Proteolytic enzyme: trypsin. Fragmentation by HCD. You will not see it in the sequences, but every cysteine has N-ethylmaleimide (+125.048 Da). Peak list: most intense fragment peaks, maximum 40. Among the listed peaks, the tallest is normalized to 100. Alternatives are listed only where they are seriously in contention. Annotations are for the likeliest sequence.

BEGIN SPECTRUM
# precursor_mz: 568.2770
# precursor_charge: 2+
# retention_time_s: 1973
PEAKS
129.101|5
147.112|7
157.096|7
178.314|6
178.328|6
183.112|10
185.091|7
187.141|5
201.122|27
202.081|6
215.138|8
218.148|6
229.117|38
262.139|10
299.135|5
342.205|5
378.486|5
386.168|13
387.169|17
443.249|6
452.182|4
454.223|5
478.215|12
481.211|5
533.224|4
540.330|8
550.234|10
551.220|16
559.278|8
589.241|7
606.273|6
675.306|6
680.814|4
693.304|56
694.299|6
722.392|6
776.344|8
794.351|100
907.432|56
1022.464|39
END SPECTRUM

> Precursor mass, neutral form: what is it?
The m/z less the proton mass (1.00728), all multiplied by 2, is 1134.539 Da.

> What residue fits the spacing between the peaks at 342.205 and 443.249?
Delta = 101.044; match: threonine (T) (residue mass 101.048).

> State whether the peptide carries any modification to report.
No.

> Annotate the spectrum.
147.112 = y1 +K, 262.139 = y2 +D, 478.215 = y4 +TD, 606.273 = y5 +Q, 693.304 = y6 +S, 794.351 = y7 +T, 907.432 = y8 +I, 454.223 = y8(2+), 1022.464 = y9 +D, 229.117 = b2 +LD, 342.205 = b3 +I, 443.249 = b4 +T, 129.101 = y1-H2O, 589.241 = y5-NH3, 776.344 = y7-H2O, 201.122 = a2, 559.278 = parent-H2O(2+), 215.138 = int. IT

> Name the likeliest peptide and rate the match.
LDITSQTDDK (near certain)